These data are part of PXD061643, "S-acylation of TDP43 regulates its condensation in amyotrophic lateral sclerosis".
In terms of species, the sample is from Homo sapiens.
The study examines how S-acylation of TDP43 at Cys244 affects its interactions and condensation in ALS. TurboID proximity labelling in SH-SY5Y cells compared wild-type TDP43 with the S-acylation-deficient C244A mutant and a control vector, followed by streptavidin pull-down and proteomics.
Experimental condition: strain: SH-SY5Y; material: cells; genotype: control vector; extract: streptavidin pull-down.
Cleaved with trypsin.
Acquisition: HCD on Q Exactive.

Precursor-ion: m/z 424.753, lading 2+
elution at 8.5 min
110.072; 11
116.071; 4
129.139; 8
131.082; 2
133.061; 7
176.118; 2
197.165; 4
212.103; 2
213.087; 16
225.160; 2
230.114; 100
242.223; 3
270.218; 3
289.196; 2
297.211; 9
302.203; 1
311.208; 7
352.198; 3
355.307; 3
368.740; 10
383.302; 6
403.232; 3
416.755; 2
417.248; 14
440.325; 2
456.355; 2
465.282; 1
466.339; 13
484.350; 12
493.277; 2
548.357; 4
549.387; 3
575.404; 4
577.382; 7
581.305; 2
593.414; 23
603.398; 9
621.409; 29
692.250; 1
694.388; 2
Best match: not identified